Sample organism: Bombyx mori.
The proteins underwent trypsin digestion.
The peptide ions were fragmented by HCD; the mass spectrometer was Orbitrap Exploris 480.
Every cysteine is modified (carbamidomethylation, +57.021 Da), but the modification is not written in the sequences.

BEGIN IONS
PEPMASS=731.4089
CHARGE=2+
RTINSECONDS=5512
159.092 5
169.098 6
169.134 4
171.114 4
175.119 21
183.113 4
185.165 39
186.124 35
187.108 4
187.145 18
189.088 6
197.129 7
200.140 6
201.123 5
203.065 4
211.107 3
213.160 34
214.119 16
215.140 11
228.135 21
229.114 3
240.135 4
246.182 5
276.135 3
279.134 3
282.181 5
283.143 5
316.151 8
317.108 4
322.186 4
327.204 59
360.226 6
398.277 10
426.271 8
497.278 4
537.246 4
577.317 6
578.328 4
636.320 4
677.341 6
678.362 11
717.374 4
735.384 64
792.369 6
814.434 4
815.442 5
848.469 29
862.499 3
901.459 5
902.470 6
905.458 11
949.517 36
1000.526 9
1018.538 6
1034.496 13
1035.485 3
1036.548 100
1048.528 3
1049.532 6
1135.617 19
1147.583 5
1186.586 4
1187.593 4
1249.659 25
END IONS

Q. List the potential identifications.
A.
#1 VLNVSTIGTSAMLR 99%

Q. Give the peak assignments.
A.
175.119 → y1
577.317 → y5
678.362 → y6
735.384 → y7
848.469 → y8
949.517 → y9
1036.548 → y10
1135.617 → y11
1249.659 → y12
213.160 → b2
327.204 → b3
426.271 → b4
717.374 → y7-H2O
1018.538 → y10-H2O
185.165 → a2
398.277 → a4
169.098 → int. VS-H2O
171.114 → int. IG
186.124 → int. NV-CO
187.108 → int. VS
189.088 → int. ST
200.140 → int. LN-CO
214.119 → int. NV
228.135 → int. LN
Likely also present: ITSNDEKFQVNIDVQHFSPDEINVK, 4+, precursor 729.87. Ions: b2 215.140, y2 246.182, y3 360.226, y7 814.434, y8 901.459, y9 1048.528